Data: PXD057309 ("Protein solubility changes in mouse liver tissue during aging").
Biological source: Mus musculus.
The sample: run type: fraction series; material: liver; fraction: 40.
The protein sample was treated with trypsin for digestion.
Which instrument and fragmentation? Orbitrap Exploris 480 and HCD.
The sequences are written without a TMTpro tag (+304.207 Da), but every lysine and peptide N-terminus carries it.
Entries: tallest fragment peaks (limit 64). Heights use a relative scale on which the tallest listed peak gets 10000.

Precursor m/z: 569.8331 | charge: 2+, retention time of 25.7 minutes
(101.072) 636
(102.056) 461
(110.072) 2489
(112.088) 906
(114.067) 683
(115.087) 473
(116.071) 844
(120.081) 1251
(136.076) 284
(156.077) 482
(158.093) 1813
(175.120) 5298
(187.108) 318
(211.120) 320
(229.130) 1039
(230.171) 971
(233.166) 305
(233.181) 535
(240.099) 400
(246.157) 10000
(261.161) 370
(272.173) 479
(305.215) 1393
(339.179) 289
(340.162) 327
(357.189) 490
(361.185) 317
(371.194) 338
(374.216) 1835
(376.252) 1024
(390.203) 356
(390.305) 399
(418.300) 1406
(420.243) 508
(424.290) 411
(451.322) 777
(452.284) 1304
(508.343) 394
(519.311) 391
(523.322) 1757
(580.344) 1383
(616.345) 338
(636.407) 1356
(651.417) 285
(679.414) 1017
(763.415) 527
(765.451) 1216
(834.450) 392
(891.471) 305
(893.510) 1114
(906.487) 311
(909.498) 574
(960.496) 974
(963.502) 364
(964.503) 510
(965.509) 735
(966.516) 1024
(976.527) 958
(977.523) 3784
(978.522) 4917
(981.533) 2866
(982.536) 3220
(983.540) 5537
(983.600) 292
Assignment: AFLEQAR, probability 99%
Mass error: +4.3 ppm | Cleavages seen: 6 of 6 | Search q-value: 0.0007 | Protein: Long-chain fatty acid transport protein 2 (Slc27a2, O35488)
Ions assigned:
246.16: y2
175.12: y1
374.22: y3
158.09: y1-NH3
523.32: b2
305.22: tag ion
636.41: b3
120.08: imm. F
765.45: b4
893.51: b5
229.13: y2-NH3
376.25: b1
112.09: imm. R-NH3
101.07: imm. Q
763.42: y6
357.19: y3-NH3
102.06: imm. E
390.20: internal FLE
616.35: y5
371.19: internal LEQ